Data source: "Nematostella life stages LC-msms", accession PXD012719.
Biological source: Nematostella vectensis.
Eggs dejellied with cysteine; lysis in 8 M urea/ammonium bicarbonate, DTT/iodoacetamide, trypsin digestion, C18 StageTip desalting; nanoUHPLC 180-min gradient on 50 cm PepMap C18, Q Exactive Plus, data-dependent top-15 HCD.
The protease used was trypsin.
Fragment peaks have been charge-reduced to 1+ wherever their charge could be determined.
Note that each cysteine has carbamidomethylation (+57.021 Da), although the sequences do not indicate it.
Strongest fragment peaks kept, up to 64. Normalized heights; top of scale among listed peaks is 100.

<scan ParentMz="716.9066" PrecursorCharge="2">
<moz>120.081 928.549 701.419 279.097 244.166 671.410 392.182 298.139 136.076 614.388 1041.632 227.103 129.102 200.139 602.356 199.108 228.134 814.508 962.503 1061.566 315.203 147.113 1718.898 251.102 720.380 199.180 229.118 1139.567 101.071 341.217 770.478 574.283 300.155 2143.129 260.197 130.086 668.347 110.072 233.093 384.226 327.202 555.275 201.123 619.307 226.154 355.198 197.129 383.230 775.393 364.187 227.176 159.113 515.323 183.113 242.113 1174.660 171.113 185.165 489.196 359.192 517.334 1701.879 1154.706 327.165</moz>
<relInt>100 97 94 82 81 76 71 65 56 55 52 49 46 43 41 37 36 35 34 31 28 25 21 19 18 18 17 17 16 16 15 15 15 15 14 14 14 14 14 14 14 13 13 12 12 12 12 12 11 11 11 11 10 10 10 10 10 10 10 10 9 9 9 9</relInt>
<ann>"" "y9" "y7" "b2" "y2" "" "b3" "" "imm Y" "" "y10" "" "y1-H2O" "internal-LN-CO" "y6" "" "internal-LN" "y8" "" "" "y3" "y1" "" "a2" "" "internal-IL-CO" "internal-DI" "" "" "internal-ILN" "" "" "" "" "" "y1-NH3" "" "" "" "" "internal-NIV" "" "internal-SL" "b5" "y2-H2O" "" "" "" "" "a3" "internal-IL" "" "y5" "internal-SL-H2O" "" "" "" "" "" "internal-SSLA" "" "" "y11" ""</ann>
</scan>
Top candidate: YDILNIVSSLAPK, 99%
Mods: none; Elemental formula: C66H109N15O20; Calculated monoisotopic mass: 1431.7973 Da; Precursor mass error: +0.9 ppm; Taxon: Nematostella vectensis; Observed mass: 1431.799 Da; Order not fixed by the main ion series: Y1-D2, S9-L10